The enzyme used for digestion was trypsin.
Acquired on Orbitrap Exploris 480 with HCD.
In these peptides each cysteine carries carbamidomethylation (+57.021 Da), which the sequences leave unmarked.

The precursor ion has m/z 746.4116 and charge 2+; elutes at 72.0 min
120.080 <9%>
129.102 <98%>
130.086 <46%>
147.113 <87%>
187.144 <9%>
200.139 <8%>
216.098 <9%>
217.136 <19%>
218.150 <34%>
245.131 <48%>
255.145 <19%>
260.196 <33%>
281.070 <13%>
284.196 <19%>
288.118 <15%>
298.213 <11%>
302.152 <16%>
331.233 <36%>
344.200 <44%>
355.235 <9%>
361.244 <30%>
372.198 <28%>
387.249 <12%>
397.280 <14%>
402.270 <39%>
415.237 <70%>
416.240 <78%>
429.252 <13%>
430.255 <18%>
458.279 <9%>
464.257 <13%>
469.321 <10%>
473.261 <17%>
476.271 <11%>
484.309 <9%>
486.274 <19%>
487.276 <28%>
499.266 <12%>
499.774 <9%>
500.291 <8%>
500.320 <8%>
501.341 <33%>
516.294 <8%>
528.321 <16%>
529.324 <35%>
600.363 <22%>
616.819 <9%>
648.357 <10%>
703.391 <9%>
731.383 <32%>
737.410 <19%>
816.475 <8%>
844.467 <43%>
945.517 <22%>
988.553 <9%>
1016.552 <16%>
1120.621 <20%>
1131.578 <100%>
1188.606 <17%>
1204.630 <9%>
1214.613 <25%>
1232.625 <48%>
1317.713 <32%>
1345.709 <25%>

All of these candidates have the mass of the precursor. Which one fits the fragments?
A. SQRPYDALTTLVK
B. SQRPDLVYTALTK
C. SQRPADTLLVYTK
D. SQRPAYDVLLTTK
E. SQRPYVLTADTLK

E, that is, SQRPYVLTADTLK. Matched b and y fragment ions: 5 for A, 7 for B, 5 for C, 5 for D and 17 for E.

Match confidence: 99%
Peaks accounted for: y1 (147.113) | y2 (260.196) | y3 (361.244) | y4 (476.271) | y6 (648.357) | y10 (1120.621) | b2 (216.098) | b3 (372.198) | b6 (731.383) | b7 (844.467) | b8 (945.517) | b8^2+ (473.261) | b9 (1016.552) | b10 (1131.578) | b11 (1232.625) | b11^2+ (616.819) | b12 (1345.709) | y1-H2O (129.102) | y1-NH3 (130.086) | b8-H2O^2+ (464.257) | b9-H2O^2+ (499.774) | b11-H2O (1214.613) | a3 (344.200) | a6 (703.391) | a7 (816.475) | a9 (988.553) | a11 (1204.630) | a12 (1317.713) | p-H2O^2+ (737.410) | TAD internal (288.118) | RPYV internal (516.294)